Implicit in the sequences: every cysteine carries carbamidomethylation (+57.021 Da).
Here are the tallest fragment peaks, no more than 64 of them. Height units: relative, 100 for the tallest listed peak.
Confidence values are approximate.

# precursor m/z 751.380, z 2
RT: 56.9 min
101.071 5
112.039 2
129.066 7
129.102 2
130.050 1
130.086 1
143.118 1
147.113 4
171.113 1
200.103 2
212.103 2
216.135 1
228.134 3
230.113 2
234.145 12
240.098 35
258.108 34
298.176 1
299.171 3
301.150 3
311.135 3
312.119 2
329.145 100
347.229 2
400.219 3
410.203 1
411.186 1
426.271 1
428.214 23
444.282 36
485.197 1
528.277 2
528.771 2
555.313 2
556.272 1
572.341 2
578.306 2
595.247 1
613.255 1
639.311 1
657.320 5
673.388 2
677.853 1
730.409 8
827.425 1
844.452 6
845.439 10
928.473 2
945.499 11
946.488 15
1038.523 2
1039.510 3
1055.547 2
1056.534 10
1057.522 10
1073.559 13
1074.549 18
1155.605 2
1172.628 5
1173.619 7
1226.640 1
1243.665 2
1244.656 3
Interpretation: (carb)-SQAVQTNGTQPLSK
Confidence in the match: probable
Elemental formula: C61H104N20O24
Theoretical neutral mass: 1500.7532 Da
Source protein: E3 ubiquitin-protein ligase RING2 (RNF2, Q99496)
Species: Homo sapiens
Peak annotations: 101.071 = imm(Q); 129.102 = y1-H2O; 130.086 = y1-NH3; 147.113 = y1; 216.135 = y2-H2O; 234.145 = y2; 298.176 = internal PLS; 299.171 = internal QAV; 347.229 = y3; 400.219 = internal AVQT; 426.271 = y4-H2O; 444.282 = y4; 528.277 = y10-H2O²⁺; 528.771 = y10-NH3²⁺; 555.313 = y5-NH3; 572.341 = y5; 578.306 = y11-NH3²⁺; 673.388 = y6; 677.853 = y13-NH3²⁺; 730.409 = y7; 827.425 = y8-NH3; 844.452 = y8; 928.473 = y9-NH3; 945.499 = y9; 1055.547 = y10-H2O; 1056.534 = y10-NH3; 1073.559 = y10; 1155.605 = y11-NH3; 1172.628 = y11; 1226.640 = y12-NH3; 1243.665 = y12

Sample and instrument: Sample from Homo sapiens. Sample details: material: cells; strain: 143B.TK- and its rho0 derivative (mixed); method: SILAC labelling, Q Exactive; silac mix: rho0 cells versus parental 143B.TK- cells. Digestion of the proteins employed trypsin. Peptide fragmentation: HCD.